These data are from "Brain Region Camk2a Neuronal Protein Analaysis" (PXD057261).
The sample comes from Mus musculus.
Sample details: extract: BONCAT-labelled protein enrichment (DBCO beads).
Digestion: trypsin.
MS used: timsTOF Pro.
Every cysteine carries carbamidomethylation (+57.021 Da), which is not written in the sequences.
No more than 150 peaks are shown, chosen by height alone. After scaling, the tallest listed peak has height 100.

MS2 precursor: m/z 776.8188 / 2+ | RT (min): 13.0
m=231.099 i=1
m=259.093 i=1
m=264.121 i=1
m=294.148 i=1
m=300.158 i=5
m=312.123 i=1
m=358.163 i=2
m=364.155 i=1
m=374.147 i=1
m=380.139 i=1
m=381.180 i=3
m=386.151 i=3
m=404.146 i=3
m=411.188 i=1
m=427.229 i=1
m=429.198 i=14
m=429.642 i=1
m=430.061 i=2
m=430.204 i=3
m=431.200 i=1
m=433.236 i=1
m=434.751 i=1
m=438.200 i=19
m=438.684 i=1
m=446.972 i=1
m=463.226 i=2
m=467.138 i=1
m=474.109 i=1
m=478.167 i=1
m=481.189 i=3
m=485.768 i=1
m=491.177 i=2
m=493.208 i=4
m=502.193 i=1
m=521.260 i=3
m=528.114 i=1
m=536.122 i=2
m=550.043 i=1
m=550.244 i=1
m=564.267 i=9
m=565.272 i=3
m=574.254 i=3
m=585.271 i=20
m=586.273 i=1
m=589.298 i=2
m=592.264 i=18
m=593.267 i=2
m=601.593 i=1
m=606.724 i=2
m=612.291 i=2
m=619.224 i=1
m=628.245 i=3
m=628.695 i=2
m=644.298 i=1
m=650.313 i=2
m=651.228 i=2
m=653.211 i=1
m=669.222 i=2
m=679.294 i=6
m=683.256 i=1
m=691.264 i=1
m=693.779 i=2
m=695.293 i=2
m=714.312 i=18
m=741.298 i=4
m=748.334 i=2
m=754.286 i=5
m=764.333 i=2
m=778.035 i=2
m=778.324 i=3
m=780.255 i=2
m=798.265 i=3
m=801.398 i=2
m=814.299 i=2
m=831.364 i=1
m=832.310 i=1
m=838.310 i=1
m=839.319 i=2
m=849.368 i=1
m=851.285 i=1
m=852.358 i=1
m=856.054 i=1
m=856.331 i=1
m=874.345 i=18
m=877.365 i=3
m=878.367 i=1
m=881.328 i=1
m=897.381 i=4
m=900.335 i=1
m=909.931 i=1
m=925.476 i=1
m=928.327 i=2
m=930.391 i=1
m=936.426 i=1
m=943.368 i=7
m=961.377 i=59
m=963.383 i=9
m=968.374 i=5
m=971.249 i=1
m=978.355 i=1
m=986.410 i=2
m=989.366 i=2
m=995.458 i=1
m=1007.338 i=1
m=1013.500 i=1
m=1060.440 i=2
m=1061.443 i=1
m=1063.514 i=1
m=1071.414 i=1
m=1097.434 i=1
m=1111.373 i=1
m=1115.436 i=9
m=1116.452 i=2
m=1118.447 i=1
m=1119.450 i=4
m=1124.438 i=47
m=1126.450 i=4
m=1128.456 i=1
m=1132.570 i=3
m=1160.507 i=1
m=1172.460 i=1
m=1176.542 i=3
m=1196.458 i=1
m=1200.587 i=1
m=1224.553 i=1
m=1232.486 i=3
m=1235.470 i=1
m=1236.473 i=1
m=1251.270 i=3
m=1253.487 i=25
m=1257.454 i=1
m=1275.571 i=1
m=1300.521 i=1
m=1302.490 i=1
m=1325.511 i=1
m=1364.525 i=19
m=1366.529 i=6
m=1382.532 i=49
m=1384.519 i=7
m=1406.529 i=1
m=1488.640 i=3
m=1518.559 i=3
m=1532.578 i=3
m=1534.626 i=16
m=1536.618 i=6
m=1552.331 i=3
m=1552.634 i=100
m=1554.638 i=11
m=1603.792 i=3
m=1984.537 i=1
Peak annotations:
231.099  int EE-CO
259.093  int EE
294.148  y2
300.158  b3
358.163  int VEE
364.155  y3-NH3
381.180  y3
411.188  b4-H2O
429.198  b4
430.204  b4 M+1
438.200  y4
481.189  y8^2
564.267  a5
565.272  a5 M+1
574.254  b5-H2O
585.271  y5
586.273  y5 M+1
592.264  b5
593.267  b5 M+1
650.313  y6-CH4SO
679.294  b6
683.256  y11-NH3^2
714.312  y6
741.298  y12^2
839.319  b7
856.331  y7-H2O
874.345  y7
897.381  y8-CH4SO
943.368  y8-H2O
961.377  y8
968.374  b8
1060.440  y9-CH4SO
1061.443  y9-CH4SO M+1
1097.434  b9-H2O
1115.436  b9
1124.438  y9
1172.460  b10
1235.470  y10-H2O
1236.473  y10-H2O M+1
1253.487  y10
1364.525  y11-H2O
1382.532  y11
1406.529  b12
1552.634  parent
Interpretation: AVEEYSCEFGSM[Oxidation]K, probability 99%
Monoisotopic mass: 1551.6221 Da
Backbone bonds with an ion: 12 of 12
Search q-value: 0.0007
Taxon: Mus musculus
Measured neutral mass: 1551.623 Da
Specificity: one end was not made by the enzyme
Residues the ladder does not order: none